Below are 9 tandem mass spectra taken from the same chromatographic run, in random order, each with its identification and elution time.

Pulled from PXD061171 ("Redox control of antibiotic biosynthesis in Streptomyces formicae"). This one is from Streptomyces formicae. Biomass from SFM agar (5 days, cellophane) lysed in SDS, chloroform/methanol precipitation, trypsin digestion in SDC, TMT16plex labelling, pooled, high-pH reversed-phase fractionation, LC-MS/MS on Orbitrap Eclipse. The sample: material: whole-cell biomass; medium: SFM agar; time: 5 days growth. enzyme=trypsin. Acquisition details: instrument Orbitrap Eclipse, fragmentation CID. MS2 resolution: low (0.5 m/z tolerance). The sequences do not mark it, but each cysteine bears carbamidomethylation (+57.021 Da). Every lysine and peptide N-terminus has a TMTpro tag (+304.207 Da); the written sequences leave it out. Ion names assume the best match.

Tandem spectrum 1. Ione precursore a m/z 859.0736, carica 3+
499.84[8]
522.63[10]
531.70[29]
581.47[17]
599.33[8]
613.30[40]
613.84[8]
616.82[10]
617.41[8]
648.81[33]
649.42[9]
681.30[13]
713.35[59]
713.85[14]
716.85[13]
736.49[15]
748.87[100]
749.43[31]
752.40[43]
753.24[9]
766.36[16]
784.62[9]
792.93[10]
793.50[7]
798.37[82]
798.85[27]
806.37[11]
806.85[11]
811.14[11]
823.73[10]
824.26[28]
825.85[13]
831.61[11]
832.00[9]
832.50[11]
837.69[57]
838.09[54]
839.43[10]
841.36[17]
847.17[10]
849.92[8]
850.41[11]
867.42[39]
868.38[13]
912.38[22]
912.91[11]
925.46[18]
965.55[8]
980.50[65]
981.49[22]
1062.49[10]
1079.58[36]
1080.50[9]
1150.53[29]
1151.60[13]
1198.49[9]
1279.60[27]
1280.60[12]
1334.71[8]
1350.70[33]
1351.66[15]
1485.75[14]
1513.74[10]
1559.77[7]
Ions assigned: b7(2+) (613.30) | b8(2+) (648.81) | b9(2+) (713.35) | b10(2+) (748.87) | y7 (752.40) | y7 M+1 (753.24) | b11(2+) (798.37) | b4-18 (806.37) | b4 (824.26) | y15(2+) (825.85) | y8-17 (850.41) | y8 (867.42) | y8 M+1 (868.38) | b13(2+) (912.38) | b5 (925.46) | y9 (980.50) | y9 M+1 (981.49) | b6 or y19(2+) (1062.49) | y10 (1079.58) | y10 M+1 (1080.50) | y11 or b18(2+) (1150.53) | y12 or b8-17 (1279.60) | y13 (1350.70) | y13 M+1 (1351.66) | y14 (1513.74)
Sequence: M(ox)ENETHYAEAVIDNGTFGTR, probability 99%
RT (min): 66.4

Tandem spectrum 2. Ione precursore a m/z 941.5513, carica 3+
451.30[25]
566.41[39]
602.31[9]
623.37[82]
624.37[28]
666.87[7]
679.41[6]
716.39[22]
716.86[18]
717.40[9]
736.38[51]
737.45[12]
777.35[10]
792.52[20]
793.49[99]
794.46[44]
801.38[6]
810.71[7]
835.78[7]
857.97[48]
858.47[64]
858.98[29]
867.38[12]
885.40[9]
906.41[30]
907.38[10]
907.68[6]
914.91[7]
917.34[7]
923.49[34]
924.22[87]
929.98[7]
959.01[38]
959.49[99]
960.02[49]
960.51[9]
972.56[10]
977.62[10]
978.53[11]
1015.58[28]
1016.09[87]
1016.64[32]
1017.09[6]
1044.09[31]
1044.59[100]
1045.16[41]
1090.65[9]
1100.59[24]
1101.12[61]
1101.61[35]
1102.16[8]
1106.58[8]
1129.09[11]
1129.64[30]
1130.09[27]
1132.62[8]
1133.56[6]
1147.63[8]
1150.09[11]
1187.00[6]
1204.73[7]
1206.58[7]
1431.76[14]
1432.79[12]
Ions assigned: y1 (451.30) | y2 (566.41) | y3 (623.37) | y3 M+1 (624.37) | b11(2+) (666.87) | b12(2+) (716.39) | y4 (736.38) | y4 M+1 (737.45) | y5 (793.49) | y5 M+1 (794.46) | b15-18(2+) (857.97) | b15(2+) (867.38) | y6 (906.41) | y6 M+1 (907.38) | b16(2+) (923.49) | y16-18(2+) (929.98) | b17(2+) (959.49) | y7 (977.62) | b18(2+) or b8-18 (1015.58) | b19(2+) (1044.59) | y8 (1090.65) | b20(2+) (1101.12) | b21(2+) (1129.64) | b9 (1132.62) | b9 M+1 (1133.56) | b22(2+) (1187.00) | b12 (1431.76) | b12 M+1 (1432.79)
Sequence: VVVTDGASVAEVSTLLALGLGDK, probability 99%
RT (min): 110.0

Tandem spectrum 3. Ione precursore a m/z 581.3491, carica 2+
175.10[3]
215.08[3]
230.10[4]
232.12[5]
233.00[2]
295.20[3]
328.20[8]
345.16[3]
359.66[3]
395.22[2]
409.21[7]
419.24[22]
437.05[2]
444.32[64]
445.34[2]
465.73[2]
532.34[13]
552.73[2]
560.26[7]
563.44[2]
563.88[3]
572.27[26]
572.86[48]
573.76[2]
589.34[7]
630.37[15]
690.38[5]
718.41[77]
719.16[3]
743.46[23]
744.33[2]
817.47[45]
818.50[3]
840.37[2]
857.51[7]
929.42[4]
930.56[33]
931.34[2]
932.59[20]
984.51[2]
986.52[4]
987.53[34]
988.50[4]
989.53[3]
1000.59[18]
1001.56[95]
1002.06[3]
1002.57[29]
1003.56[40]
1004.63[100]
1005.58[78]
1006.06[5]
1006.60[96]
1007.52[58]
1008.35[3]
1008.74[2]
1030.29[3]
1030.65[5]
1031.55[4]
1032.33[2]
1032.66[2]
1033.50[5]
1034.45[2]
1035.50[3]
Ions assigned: y1 (175.10) | y2-17 (215.08) | y2 (232.12) | y3-17 (328.20) | y3 (345.16) | b1 (419.24) | y4 (444.32) | y4 M+1 (445.34) | b2 (532.34) | b3 (589.34) | y6 (630.37) | a4 (690.38) | b4 (718.41) | y7 (743.46) | y7 M+1 (744.33) | b5 (817.47) | b5 M+1 (818.50) | b6 (930.56) | b7 (987.53) | b7 M+1 (988.50)
Sequence: NLGEVLGR, probability 99%
RT (min): 66.0

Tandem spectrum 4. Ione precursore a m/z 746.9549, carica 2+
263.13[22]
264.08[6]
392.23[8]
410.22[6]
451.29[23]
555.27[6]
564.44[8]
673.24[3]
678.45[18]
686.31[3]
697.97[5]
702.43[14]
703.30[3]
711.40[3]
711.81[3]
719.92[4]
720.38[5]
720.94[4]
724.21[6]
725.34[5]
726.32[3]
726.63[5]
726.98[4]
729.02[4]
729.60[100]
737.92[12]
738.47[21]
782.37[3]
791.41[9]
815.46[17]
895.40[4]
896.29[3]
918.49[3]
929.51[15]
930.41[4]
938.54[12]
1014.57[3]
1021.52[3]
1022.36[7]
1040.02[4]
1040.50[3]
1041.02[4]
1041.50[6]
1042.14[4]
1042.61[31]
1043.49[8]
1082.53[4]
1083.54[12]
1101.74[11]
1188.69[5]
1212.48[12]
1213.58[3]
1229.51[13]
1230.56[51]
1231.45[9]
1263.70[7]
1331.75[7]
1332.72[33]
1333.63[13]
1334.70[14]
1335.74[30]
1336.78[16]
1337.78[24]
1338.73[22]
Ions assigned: b1 (392.23) | y1 (451.29) | b2 (555.27) | y2 (564.44) | y3 (678.45) | b3 (702.43) | b3 M+1 (703.30) | prec-18(2+) (737.92) | y4 (791.41) | b4 (815.46) | b5 (929.51) | b5 M+1 (930.41) | y5 (938.54) | a6 (1014.57) | b6 (1042.61) | b6 M+1 (1043.49) | y6 (1101.74)
Sequence: SYFLNIK, probability 99%
RT (min): 80.7

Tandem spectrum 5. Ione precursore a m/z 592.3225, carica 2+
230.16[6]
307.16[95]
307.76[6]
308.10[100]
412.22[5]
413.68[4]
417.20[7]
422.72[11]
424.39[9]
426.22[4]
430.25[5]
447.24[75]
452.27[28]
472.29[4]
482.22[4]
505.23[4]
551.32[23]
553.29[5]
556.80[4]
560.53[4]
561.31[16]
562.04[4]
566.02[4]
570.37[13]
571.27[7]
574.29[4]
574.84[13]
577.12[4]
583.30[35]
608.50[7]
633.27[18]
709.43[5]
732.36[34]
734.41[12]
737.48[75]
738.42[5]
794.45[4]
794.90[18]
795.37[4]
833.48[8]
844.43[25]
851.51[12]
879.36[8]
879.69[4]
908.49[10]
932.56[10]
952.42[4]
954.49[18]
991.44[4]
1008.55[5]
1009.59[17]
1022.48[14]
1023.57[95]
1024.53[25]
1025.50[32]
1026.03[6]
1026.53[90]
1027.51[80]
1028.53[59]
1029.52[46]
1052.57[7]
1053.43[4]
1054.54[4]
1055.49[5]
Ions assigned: a1 (424.39) | y5-17 (430.25) | y5 (447.24) | b1 (452.27) | b2 (551.32) | prec-18(2+) (583.30) | b3 (608.50) | y7 (633.27) | a4 (709.43) | y8 (732.36) | b4 (737.48) | b4 M+1 (738.42) | b5 (794.45) | b6-18 (833.48) | b6 (851.51) | b7 (908.49) | b8-18 (991.44) | b8 (1009.59)
Sequence: FVGEGGGTR, probability 99%
RT (min): 49.3

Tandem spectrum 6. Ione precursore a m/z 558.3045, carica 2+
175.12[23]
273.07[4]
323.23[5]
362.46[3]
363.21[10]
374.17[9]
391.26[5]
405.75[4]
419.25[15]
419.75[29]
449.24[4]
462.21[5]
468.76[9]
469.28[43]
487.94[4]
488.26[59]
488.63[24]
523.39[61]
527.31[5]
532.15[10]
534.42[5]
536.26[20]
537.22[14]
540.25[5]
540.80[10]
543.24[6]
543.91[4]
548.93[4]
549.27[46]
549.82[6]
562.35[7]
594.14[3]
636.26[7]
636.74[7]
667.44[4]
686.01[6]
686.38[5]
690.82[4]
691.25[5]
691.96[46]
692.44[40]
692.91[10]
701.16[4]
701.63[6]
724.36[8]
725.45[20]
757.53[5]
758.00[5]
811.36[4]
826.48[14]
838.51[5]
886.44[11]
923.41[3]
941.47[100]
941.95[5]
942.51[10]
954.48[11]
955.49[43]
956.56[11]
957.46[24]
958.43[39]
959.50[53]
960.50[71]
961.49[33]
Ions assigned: y1 (175.12) | y2-17 (273.07) | y3-17 (374.17) | y3 (391.26) | b2 (449.24) | a3 (534.42) | y4-18 (536.26) | prec-18(2+) (549.27) | b3 (562.35) | y5 (667.44) | y6 (724.36) | b4 (725.45) | b5 (826.48) | b6-18 (923.41) | b6 (941.47)
Sequence: SGLYTDR, probability 99%
RT (min): 44.4

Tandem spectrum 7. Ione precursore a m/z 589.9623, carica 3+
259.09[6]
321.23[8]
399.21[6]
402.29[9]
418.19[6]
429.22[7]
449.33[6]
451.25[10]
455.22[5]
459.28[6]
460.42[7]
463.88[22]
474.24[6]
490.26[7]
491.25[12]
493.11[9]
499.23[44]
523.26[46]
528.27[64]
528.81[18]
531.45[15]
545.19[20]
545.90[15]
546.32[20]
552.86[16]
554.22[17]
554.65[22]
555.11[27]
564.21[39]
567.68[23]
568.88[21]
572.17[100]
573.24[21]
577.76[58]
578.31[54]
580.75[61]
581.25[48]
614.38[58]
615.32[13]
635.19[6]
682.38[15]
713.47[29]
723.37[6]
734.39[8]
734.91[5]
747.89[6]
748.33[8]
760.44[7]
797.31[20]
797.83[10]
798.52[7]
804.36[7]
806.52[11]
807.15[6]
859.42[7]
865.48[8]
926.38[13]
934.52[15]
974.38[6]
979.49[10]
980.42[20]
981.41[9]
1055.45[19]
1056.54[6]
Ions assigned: y4 (402.29) | b5(2+) (463.88) | y5 (499.23) | b6(2+) (528.27) | b7(2+) (577.76) | b2 (581.25) | y6 (614.38) | y6 M+1 (615.32) | b8(2+) (635.19) | b3 (682.38) | y7 (713.47) | b11(2+) (748.33) | b4 (797.31) | b12(2+) (797.83) | b5 (926.38) | b6 (1055.45) | b6 M+1 (1056.54)
Sequence: EFTDEEVDPGAVR, probability 99%
RT (min): 61.5

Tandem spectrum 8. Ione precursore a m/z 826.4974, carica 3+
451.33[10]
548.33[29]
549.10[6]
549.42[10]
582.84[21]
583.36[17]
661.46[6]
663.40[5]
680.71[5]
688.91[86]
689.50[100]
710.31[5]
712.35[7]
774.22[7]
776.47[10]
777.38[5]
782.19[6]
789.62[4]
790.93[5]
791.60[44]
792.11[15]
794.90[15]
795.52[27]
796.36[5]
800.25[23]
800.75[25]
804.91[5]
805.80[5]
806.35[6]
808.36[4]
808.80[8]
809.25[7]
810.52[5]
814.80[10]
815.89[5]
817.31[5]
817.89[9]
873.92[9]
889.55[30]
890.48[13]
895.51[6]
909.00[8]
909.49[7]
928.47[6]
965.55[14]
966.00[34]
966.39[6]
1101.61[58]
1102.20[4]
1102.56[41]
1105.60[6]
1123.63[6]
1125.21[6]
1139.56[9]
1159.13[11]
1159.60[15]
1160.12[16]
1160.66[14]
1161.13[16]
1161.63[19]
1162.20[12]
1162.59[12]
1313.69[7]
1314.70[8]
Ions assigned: y1 (451.33) | y2 (548.33) | y3 (661.46) | b4 (663.40) | y7(2+) (688.91) | b5 (776.47) | b5 M+1 (777.38) | y9(2+) (794.90) | b11(2+) (873.92) | b6 (889.55) | b6 M+1 (890.48) | b12(2+) (909.00) | b13(2+) (966.00) | b8 (1101.61) | b10 (1313.69)
Sequence: GTAELLPDPDKALPK, probability 99%
RT (min): 76.9

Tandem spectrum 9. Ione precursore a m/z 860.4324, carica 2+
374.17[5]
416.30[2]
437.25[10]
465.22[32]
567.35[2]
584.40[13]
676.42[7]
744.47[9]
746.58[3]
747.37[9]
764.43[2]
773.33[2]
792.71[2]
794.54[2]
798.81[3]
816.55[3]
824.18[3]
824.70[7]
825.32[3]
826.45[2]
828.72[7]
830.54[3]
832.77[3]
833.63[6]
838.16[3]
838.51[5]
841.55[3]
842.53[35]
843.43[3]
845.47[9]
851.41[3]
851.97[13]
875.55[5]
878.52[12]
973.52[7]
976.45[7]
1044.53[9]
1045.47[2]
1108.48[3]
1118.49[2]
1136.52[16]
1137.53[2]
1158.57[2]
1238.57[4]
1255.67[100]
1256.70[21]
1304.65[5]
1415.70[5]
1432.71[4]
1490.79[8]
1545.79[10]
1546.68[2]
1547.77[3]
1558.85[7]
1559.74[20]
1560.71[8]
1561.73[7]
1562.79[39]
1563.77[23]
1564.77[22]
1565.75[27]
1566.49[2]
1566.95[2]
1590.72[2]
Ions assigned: y3 (416.30) | a1 (437.25) | b1 (465.22) | y5-17 (567.35) | y5 (584.40) | b3 (676.42) | y6 (744.47) | b4 (747.37) | y7 (845.47) | prec-18(2+) (851.41) | b5 (875.55) | y8 (973.52) | b6 (976.45) | y9 (1044.53) | y9 M+1 (1045.47) | b7-18 (1118.49) | b7 (1136.52) | b7 M+1 (1137.53) | y10 (1158.57) | y11-17 (1238.57) | y11 (1255.67) | y11 M+1 (1256.70) | b9 (1304.65) | b10-17 (1415.70) | b10 (1432.71) | b11 (1545.79) | b11 M+1 (1546.68)
Sequence: CPNAQTCPAQLR, probability 99%
RT (min): 45.4